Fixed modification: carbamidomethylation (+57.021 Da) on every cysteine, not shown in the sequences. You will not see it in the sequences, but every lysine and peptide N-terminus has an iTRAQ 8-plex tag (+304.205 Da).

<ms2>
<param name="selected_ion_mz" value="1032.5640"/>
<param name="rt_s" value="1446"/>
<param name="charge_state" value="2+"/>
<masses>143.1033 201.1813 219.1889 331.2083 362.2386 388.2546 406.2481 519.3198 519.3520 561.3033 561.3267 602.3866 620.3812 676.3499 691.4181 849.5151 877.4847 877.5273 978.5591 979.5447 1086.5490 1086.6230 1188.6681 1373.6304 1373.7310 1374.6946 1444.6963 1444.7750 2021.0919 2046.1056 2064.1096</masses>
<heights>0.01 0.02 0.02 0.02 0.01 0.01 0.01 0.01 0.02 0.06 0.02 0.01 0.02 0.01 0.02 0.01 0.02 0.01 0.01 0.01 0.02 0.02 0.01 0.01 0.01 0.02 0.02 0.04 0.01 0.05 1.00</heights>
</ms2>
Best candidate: TLTAGETPTIVDTEVGR
Probability correct: 0.90
Elemental formula: C81[13C]7H150N23[15N]O32
Calculated mass: 2063.1053 Da
Error: +3.9 ppm
Bonds covered: 7 of 16
Neutral mass: 2063.113 Da
Annotated peaks: precursor = 2064.1096; y5 = 561.3033; b6 = 877.4847; b4 = 691.4181; b3 = 620.3812; y3 = 331.2083; b2 = 519.3520; b3-H2O = 602.3866; b7 = 978.5591

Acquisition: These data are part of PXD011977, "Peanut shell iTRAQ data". Taxon: Arachis hypogaea. Conditions of this sample: run type: fraction series; material: shell; extract: high-pH reversed-phase peptide fraction; itraq channels: mixed treatment conditions. The proteins were cleaved with trypsin. The mass spectrometer was TripleTOF 5600.